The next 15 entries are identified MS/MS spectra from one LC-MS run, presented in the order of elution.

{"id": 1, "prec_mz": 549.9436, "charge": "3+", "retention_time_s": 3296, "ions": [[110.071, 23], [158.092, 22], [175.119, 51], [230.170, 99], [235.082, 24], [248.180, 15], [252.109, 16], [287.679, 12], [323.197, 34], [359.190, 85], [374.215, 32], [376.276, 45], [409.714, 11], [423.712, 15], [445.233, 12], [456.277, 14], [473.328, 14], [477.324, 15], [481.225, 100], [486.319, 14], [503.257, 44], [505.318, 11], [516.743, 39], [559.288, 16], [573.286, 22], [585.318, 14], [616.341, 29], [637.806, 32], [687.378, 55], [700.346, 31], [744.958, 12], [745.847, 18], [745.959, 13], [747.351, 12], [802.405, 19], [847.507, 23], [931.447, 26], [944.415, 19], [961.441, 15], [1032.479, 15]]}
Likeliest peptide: [+229.1629]-SREDEDALEQAR, 99%
Modified residues: a TMT 6/10/11-plex tag on the N-terminus | Matched intensity: 69% | Observed mass: 1646.809 Da
Assigned peaks:
158.092 → y1-NH3
175.119 → y1
230.170 → cleaved tag
359.190 → b4++
374.215 → y3
423.712 → b5++
456.277 → b2-NH3
481.225 → b6++
503.257 → y4
516.743 → b7++
573.286 → b8++
585.318 → b3-NH3
616.341 → y5
637.806 → b9++
687.378 → y6
700.346 → b4-NH3
802.405 → y7
931.447 → y8
944.415 → b6-NH3
961.441 → b6
1032.479 → b7

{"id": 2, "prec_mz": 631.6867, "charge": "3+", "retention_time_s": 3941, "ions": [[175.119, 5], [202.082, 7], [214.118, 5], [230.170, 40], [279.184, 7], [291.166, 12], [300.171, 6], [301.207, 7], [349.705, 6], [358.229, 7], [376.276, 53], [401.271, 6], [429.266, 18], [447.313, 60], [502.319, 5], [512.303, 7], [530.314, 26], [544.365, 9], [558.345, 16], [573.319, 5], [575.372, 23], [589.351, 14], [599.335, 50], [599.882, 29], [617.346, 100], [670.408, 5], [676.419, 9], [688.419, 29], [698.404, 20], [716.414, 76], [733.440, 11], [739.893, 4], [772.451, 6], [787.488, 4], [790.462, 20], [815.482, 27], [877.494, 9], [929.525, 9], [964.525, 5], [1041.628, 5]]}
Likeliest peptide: [+229.1629]-AGATSVVNSSGGTQAK[+229.1629], 99%
Modified residues: a TMT 6/10/11-plex tag on the N-terminus and a TMT 6/10/11-plex tag on K16 | Matched intensity: 88% | Observed mass: 1892.038 Da
Assigned peaks:
202.082 → int(NS)
214.118 → int(VN)
230.170 → cleaved tag
301.207 → b1
358.229 → b2
376.276 → y1
401.271 → a3
429.266 → b3
447.313 → y2
502.319 → a4
512.303 → b4-H2O
530.314 → b4
558.345 → y3-NH3
575.372 → y3
589.351 → a5
599.335 → b5-H2O
617.346 → b5
676.419 → y4
688.419 → a6
698.404 → b6-H2O
716.414 → b6
733.440 → y5
772.451 → y6-H2O
787.488 → a7
790.462 → y6
815.482 → b7
877.494 → y7
929.525 → b8
964.525 → y8

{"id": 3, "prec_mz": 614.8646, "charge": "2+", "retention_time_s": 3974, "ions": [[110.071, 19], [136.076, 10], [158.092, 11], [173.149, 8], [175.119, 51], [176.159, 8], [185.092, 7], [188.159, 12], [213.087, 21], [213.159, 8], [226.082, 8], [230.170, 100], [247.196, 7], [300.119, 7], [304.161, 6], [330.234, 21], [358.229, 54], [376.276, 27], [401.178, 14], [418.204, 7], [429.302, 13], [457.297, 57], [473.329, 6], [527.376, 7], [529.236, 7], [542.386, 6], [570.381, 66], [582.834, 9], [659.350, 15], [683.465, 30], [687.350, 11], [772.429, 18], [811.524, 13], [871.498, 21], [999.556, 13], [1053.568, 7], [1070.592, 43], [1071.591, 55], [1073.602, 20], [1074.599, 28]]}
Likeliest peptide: [+229.1629]-QVLLQNER, 99%
Modified residues: a TMT 6/10/11-plex tag on the N-terminus | Matched intensity: 61% | Observed mass: 1227.715 Da
Assigned peaks:
158.092 → y1-NH3
175.119 → y1
213.159 → int(VL)
230.170 → cleaved tag
304.161 → y2
330.234 → a1
358.229 → b1
401.178 → y3-NH3
418.204 → y3
429.302 → a2
457.297 → b2
529.236 → y4-NH3
542.386 → a3
570.381 → b3
659.350 → y5
683.465 → b4
772.429 → y6
811.524 → b5
871.498 → y7

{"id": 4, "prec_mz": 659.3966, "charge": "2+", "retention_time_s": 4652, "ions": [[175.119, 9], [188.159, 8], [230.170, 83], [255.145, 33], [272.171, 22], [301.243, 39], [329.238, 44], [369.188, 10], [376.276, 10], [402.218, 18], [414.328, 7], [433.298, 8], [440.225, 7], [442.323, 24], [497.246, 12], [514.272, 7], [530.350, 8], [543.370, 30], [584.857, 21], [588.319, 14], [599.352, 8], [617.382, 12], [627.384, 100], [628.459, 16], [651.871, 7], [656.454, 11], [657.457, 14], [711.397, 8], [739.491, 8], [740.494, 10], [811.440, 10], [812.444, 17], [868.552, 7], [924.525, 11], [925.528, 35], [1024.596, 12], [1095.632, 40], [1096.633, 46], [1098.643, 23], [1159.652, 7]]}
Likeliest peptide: [+229.1629]-GDVSISGPK[+229.1629], 90%
Modified residues: a TMT 6/10/11-plex tag on the N-terminus and a TMT 6/10/11-plex tag on K9 | Matched intensity: 18% | Observed mass: 1316.779 Da
Assigned peaks:
230.170 → cleaved tag
376.276 → y1
402.218 → b2
530.350 → y3
588.319 → b4
617.382 → y4

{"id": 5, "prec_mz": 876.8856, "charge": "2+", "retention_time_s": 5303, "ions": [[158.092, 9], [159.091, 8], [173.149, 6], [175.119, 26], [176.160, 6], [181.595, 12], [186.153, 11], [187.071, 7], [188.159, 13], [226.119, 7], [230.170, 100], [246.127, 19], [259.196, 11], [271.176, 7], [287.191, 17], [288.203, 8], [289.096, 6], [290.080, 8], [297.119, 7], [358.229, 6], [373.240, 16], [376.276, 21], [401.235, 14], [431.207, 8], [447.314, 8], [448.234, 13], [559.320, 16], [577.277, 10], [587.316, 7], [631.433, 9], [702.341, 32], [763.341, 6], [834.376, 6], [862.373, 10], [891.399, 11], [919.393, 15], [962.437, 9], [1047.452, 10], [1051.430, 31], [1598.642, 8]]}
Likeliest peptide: [+229.1629]-GNWDC[+57.0215]GAGEEC[+57.0215]IR, 99%
Modified residues: a TMT 6/10/11-plex tag on the N-terminus, carbamidomethylation on C5 and carbamidomethylation on C11 | Matched intensity: 74% | Observed mass: 1751.757 Da
Assigned peaks:
158.092 → y1-NH3
159.091 → Imm-W
175.119 → y1
187.071 → int(GE)
230.170 → cleaved tag
259.196 → a1
271.176 → y2-NH3
287.191 → b1
288.203 → y2
289.096 → int(C[+57.0215]GA)
290.080 → int(EC[+57.0215])
373.240 → a2
401.235 → b2
431.207 → y3-NH3
448.234 → y3
559.320 → a3
577.277 → y4
587.316 → b3
702.341 → b4
763.341 → y6
834.376 → y7
862.373 → b5
891.399 → y8
919.393 → b6
1047.452 → b8
1051.430 → y9

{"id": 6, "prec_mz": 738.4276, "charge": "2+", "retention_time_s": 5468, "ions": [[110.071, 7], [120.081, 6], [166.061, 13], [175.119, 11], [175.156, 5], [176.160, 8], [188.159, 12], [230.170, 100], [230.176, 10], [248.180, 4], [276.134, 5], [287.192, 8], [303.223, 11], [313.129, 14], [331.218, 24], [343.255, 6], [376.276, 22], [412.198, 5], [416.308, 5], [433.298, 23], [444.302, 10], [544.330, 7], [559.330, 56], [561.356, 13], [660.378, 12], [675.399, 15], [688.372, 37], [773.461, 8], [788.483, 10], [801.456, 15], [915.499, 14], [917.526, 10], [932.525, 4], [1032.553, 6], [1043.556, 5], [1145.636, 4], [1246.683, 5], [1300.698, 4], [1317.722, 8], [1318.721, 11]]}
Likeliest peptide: [+229.1629]-TLDELNQGK[+229.1629], 99%
Modified residues: a TMT 6/10/11-plex tag on the N-terminus and a TMT 6/10/11-plex tag on K9 | Matched intensity: 74% | Observed mass: 1474.841 Da
Assigned peaks:
230.170 → cleaved tag
303.223 → a1
331.218 → b1
376.276 → y1
416.308 → a2
433.298 → y2
444.302 → b2
544.330 → y3-NH3
559.330 → b3
561.356 → y3
660.378 → a4
675.399 → y4
688.372 → b4
773.461 → a5
788.483 → y5
801.456 → b5
915.499 → b6
917.526 → y6
1032.553 → y7
1043.556 → b7
1145.636 → y8

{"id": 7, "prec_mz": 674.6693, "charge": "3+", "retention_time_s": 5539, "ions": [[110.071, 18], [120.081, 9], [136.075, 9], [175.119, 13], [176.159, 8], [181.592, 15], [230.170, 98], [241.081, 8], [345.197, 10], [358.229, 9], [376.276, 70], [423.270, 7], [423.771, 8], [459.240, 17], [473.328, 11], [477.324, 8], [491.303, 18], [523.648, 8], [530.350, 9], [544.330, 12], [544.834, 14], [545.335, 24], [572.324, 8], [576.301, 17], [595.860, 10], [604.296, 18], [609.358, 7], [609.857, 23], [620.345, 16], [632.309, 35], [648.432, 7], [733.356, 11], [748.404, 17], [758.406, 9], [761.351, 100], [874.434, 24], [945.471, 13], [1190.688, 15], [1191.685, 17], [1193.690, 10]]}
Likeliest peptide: [+229.1629]-EASDEIAAEEGAEDK[+229.1629], 99%
Modified residues: a TMT 6/10/11-plex tag on the N-terminus and a TMT 6/10/11-plex tag on K15 | Matched intensity: 53% | Observed mass: 2020.986 Da
Assigned peaks:
230.170 → cleaved tag
376.276 → y1
491.303 → y2
620.345 → y3
632.309 → b4
733.356 → a5
748.404 → y5
761.351 → b5
874.434 → b6
945.471 → b7

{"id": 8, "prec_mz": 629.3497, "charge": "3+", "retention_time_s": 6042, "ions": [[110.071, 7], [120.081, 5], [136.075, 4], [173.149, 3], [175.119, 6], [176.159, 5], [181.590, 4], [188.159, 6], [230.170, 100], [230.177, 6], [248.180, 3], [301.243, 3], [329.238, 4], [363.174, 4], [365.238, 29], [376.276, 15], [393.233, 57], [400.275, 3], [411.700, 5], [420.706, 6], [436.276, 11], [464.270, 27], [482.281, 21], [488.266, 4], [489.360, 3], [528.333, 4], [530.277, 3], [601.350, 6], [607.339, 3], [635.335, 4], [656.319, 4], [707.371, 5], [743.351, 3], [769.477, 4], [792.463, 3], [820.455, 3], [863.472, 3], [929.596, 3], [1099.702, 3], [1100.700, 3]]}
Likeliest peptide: [+229.1629]-WQYLHHELSSK[+229.1629], 90%
Modified residues: a TMT 6/10/11-plex tag on the N-terminus and a TMT 6/10/11-plex tag on K11 | Matched intensity: 35% | Observed mass: 1885.027 Da
Assigned peaks:
110.071 → Imm-H
136.075 → Imm-Y
230.170 → cleaved tag
376.276 → y1
707.371 → b3
792.463 → y5
820.455 → b4

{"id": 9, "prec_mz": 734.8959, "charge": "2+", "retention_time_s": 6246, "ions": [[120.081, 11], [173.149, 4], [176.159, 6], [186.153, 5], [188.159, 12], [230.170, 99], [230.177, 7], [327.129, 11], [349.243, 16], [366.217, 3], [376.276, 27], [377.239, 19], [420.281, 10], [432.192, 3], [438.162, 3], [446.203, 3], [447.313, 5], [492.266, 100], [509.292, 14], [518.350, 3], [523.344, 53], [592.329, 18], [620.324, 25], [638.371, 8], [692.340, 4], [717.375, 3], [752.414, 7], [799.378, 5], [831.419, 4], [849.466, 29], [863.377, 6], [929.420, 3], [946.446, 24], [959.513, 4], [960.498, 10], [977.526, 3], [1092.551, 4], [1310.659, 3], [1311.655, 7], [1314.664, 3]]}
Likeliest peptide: [+229.1629]-FDQPNDFK[+229.1629], 99%
Modified residues: a TMT 6/10/11-plex tag on the N-terminus and a TMT 6/10/11-plex tag on K8 | Matched intensity: 82% | Observed mass: 1467.777 Da
Assigned peaks:
120.081 → Imm-F
230.170 → cleaved tag
327.129 → int(PND)
349.243 → a1
376.276 → y1
377.239 → b1
492.266 → b2
523.344 → y2
592.329 → a3
620.324 → b3
638.371 → y3
717.375 → b4
752.414 → y4
831.419 → b5
849.466 → y5
929.420 → b6-NH3
946.446 → b6
959.513 → y6-H2O
960.498 → y6-NH3
977.526 → y6
1092.551 → y7

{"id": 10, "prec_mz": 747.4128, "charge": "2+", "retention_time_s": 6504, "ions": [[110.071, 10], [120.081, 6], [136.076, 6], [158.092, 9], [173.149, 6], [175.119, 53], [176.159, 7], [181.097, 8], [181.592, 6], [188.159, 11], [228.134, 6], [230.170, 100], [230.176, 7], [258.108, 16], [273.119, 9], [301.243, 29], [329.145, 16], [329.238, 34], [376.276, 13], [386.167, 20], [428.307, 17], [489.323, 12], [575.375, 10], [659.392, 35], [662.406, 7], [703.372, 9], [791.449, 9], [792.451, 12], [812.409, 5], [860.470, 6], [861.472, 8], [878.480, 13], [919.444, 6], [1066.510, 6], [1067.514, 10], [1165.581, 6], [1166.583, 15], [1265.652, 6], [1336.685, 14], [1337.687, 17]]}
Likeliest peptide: [+229.1629]-VVFSESVQVDR, 99%
Modified residues: a TMT 6/10/11-plex tag on the N-terminus | Matched intensity: 55% | Observed mass: 1492.811 Da
Assigned peaks:
120.081 → Imm-F
158.092 → y1-NH3
175.119 → y1
230.170 → cleaved tag
273.119 → y2-NH3
301.243 → a1
329.238 → b1
428.307 → b2
575.375 → b3
662.406 → b4
703.372 → y6
791.449 → b5
860.470 → b6-H2O
878.480 → b6
919.444 → y8
1066.510 → y9
1165.581 → y10

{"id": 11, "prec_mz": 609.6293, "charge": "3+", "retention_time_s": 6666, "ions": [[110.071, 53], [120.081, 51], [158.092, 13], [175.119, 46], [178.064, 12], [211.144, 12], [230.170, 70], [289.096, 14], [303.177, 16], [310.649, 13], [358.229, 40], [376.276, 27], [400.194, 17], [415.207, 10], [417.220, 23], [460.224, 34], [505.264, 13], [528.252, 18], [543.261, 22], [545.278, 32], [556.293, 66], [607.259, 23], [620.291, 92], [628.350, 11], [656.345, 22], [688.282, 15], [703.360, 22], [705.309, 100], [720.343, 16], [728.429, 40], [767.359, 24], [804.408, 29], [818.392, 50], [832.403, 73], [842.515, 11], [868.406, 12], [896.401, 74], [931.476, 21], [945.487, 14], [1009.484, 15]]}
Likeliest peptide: [+229.1629]-QM[+15.9949]DFELLC[+57.0215]QNGAR, 99%
Modified residues: a TMT 6/10/11-plex tag on the N-terminus, oxidation on M2 and carbamidomethylation on C8 | Matched intensity: 73% | Observed mass: 1825.866 Da
Assigned peaks:
120.081 → Imm-F
158.092 → y1-NH3
175.119 → y1
230.170 → cleaved tag
289.096 → int(C[+57.0215]Q)
303.177 → y3
358.229 → b1
400.194 → y4-NH3
417.220 → y4
505.264 → b2
528.252 → y5-NH3
545.278 → y5
556.293 → b3-CH4SO
620.291 → b3
688.282 → y6-NH3
703.360 → b4-CH4SO
705.309 → y6
767.359 → b4
818.392 → y7
832.403 → b5-CH4SO
868.406 → a5
896.401 → b5
931.476 → y8
945.487 → b6-CH4SO
1009.484 → b6

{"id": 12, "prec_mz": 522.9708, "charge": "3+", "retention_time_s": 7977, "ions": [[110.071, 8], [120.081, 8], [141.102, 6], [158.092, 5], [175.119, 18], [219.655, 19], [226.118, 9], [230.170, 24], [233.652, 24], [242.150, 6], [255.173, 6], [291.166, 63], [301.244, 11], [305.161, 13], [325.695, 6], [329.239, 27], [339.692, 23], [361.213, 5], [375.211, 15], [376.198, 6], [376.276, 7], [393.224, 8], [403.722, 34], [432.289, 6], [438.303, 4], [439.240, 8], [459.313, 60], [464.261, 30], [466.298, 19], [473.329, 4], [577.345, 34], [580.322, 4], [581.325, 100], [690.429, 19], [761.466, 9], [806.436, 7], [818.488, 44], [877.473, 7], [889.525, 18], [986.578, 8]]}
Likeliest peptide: [+229.1629]-VHDPAGALLAAFR, 99%
Modified residues: a TMT 6/10/11-plex tag on the N-terminus | Matched intensity: 83% | Observed mass: 1565.891 Da
Assigned peaks:
110.071 → Imm-H
120.081 → Imm-F
158.092 → y1-NH3
175.119 → y1
226.118 → int(PAG)
230.170 → cleaved tag
233.652 → b2++
242.150 → int(GAL)
291.166 → b3++
301.244 → a1
305.161 → y2-NH3
329.239 → b1
339.692 → b4++
375.211 → b5++
376.198 → y3-NH3
393.224 → y3
403.722 → b6++
438.303 → a2
439.240 → b7++
464.261 → y4
466.298 → b2
577.345 → y5
581.325 → b3
690.429 → y6
761.466 → y7
806.436 → b6
818.488 → y8
877.473 → b7
889.525 → y9
986.578 → y10

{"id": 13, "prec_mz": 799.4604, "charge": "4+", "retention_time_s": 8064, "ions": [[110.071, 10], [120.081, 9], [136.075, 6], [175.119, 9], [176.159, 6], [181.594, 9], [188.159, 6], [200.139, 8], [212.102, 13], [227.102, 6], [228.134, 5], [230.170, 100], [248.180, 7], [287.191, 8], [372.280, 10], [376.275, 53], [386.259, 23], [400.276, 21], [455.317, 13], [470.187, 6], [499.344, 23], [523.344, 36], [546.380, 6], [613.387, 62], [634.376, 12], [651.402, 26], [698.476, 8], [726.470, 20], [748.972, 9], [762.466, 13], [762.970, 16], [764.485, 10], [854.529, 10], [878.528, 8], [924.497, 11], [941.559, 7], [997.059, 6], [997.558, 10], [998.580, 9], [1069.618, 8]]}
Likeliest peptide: [+229.1629]-GLVNLQSGAPK[+229.1629]PEENPNLNIQFK[+229.1629], 99%
Modified residues: a TMT 6/10/11-plex tag on the N-terminus, a TMT 6/10/11-plex tag on K11 and a TMT 6/10/11-plex tag on K23 | Matched intensity: 86% | Species: Sus scrofa | Observed mass: 3193.812 Da
Assigned peaks:
120.081 → Imm-F
200.139 → int(NL-CO)
212.102 → int(NP)
227.102 → int(PE)
228.134 → int(NL)
230.170 → cleaved tag
287.191 → b1
372.280 → a2
376.275 → y1
400.276 → b2
455.317 → int(PK[+229.1629])
470.187 → int(PEEN)
499.344 → b3
523.344 → y2
613.387 → b4
634.376 → y3-NH3
651.402 → y3
698.476 → a5
726.470 → b5
762.466 → b11++
762.970 → b11++ isotope
764.485 → y4
854.529 → b6
878.528 → y5
924.497 → int(PK[+229.1629]PEEN)
941.559 → b7
997.059 → b15++
997.558 → b15++ isotope
998.580 → b8
1069.618 → b9

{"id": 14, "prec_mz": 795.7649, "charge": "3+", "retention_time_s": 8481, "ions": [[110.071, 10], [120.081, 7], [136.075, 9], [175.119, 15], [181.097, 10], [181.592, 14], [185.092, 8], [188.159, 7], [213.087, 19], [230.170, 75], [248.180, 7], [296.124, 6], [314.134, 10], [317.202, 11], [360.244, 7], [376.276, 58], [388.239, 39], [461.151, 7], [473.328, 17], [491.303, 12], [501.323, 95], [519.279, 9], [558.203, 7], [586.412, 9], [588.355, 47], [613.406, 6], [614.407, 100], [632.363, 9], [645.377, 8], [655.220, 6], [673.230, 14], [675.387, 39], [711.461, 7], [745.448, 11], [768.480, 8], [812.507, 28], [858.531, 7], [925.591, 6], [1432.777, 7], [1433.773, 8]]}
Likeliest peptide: [+229.1629]-SALLPTIPDTEDDISPDK[+229.1629], 99%
Modified residues: a TMT 6/10/11-plex tag on the N-terminus and a TMT 6/10/11-plex tag on K18 | Matched intensity: 80% | Species: Sus scrofa | Observed mass: 2384.273 Da
Assigned peaks:
185.092 → int(SP)
213.087 → int(PD)
230.170 → cleaved tag
296.124 → int(PDT-H2O)
314.134 → int(PDT)
317.202 → b1
360.244 → a2
376.276 → y1
388.239 → b2
461.151 → int(DTED)
473.328 → a3
491.303 → y2
501.323 → b3
558.203 → int(PDTED)
586.412 → a4
588.355 → y3
614.407 → b4
673.230 → int(PDTEDD)
675.387 → y4
711.461 → b5
812.507 → b6
925.591 → b7
Apparently also in the isolation window: [+229.1629]-TGMILLAGEITSR, charge 2, m/z 795.96; its peaks: y1 175.119, b3 519.279, b4 632.363, b5 745.448, b6 858.531

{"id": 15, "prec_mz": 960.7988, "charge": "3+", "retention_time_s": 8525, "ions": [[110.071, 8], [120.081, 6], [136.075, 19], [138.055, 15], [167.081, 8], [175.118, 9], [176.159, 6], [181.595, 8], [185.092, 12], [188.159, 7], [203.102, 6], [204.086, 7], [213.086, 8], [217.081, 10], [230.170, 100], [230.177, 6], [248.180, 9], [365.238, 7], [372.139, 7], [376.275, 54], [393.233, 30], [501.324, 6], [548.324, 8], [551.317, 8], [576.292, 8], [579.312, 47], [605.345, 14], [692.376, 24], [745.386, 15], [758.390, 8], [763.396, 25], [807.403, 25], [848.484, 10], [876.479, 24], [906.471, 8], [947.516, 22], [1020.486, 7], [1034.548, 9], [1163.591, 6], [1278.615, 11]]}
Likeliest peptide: [+229.1629]-YWPSLASEDTYTETTVDSGGDK[+229.1629], 99%
Modified residues: a TMT 6/10/11-plex tag on the N-terminus and a TMT 6/10/11-plex tag on K22 | Matched intensity: 80% | Observed mass: 2879.375 Da
Assigned peaks:
136.075 → Imm-Y
167.081 → int(PS-H2O)
185.092 → int(PS)
203.102 → int(TT)
217.081 → int(SE)
230.170 → cleaved tag
365.238 → a1
376.275 → y1
393.233 → b1
548.324 → y3
551.317 → a2
579.312 → b2
605.345 → y4
692.376 → y5
745.386 → b4-H2O
763.396 → b4
807.403 → y6
848.484 → a5
876.479 → b5
906.471 → y7
947.516 → b6
1034.548 → b7
1163.591 → b8
1278.615 → b9

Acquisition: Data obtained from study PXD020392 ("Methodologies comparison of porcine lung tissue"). Species of origin: Sus scrofa domesticus. Recorded for this sample: material: lung tissue; tmt mix: control and hydrogen sulfide inhalation lung samples; fraction: fraction 4. Peptides were produced with trypsin as the protease. Spectra were recorded on Orbitrap Fusion Lumos using HCD fragmentation.